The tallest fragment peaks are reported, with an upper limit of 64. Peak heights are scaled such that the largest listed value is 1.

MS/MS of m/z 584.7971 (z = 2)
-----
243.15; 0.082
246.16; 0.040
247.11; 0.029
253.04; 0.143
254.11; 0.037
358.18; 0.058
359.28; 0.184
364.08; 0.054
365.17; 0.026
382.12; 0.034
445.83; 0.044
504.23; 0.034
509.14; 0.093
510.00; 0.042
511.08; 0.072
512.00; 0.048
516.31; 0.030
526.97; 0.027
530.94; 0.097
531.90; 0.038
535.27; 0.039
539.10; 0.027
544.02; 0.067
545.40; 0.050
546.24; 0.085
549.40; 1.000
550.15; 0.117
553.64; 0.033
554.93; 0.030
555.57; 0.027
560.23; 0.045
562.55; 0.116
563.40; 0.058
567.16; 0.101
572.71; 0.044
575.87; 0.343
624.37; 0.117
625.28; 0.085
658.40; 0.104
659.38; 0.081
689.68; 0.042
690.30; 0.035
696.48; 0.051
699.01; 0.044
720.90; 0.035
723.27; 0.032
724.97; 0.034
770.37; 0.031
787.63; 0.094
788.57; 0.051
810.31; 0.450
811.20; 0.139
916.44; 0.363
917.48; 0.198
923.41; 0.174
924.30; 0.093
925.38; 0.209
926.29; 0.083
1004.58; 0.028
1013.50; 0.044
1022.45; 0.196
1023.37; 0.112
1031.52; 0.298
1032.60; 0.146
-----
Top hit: HDEELADLVK (99%)
Modifications: none | Precursor error: +2.1 ppm | Cleavages seen: 8 of 9 | Protein's organism: Eubacterium limosum
What each peak is:
mz,ion
246.16,y2
253.04,b2
359.28,y3
364.08,b3-H2O
382.12,b3
511.08,b4
516.31,y9(2+)
545.40,y5
575.87,parent-H2O(2+)
624.37,b5
658.40,y6
770.37,y7-NH3
810.31,b7
811.20,b7+i
916.44,y8
917.48,y8+i
923.41,b8
924.30,b8+i
1004.58,b9-H2O
1013.50,y9-H2O
1022.45,b9
1023.37,b9+i
1031.52,y9
1032.60,y9+i

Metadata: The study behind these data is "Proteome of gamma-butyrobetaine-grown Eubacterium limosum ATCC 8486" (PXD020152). The material is from Eubacterium limosum. Sample details: strain: ATCC 8486; genome: CP019962.1; material: cells; treatment: gamma-butyrobetaine as growth substrate; dose: 50 mM; medium: defined anaerobic low salt medium. Protease: trypsin. Recorded on Orbitrap Fusion. Fragments were measured at unit resolution, so match them within 0.5 m/z.